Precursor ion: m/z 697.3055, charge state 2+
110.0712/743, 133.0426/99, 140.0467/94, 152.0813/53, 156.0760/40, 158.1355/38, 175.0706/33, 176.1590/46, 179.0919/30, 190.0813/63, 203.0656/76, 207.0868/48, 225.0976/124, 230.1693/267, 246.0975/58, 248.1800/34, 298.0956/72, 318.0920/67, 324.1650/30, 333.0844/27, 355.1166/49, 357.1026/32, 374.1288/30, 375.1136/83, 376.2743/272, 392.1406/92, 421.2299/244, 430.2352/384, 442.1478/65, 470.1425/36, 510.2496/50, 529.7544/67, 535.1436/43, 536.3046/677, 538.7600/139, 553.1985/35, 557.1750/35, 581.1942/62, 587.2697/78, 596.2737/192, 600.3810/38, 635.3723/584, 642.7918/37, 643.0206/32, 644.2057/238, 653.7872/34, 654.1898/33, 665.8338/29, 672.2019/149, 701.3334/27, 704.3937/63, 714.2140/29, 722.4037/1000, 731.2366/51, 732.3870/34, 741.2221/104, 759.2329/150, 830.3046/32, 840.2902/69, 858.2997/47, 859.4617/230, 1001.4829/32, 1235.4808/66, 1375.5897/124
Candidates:
#1 SDDGC[+57.0215]HSVC[+57.0215]K[+229.1629] (99%)
Monoisotopic mass: 1392.5965 Da
Mass error: -0.0 ppm
Matched intensity: 86%
Bond coverage: 9 of 9
Protein match: Uncharacterized protein (NEMVEDRAFT_v1g207973, A7S7G4)
Protein positions: 305-314
Neutral mass: 1392.596 Da
Residues the ladder does not order: none
Peak assignments: imm(H) = 110.0712, imm(C(cam)) = 133.0426, a2 = 175.0706, b2 = 203.0656, int HS-18 = 207.0868, int HS = 225.0976, whole tag = 230.1693, int C[+57.0215]H = 298.0956, b3 = 318.0920, int HSV = 324.1650, int DGC[+57.0215] = 333.0844, int GC[+57.0215]H = 355.1166, b4-18 = 357.1026, b4 = 375.1136, y1 = 376.2743, y5-18^2 = 421.2299, y5^2 = 430.2352, int GC[+57.0215]HS = 442.1478, int DGC[+57.0215]H = 470.1425, y6^2 = 510.2496, y7-18^2 = 529.7544, b5 = 535.1436, y2 = 536.3046, y7^2 = 538.7600, y8-18^2 = 587.2697, y8^2 = 596.2737, y3 = 635.3723, a6 = 644.2057, y9^2 = 653.7872, b6-18 = 654.1898, b6 = 672.2019, y4-18 = 704.3937, y4 = 722.4037, a7 = 731.2366, b7-18 = 741.2221, b7 = 759.2329, a8 = 830.3046, b8-18 = 840.2902, b8 = 858.2997, y5 = 859.4617, y6-18 = 1001.4829

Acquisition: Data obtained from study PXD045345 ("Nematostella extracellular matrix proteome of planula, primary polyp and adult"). The sample was obtained from Nematostella vectensis. Sample conditions: material: decellularized mesoglea (extracellular matrix). Proteolysis: trypsin. Instrument of acquisition: Q Exactive.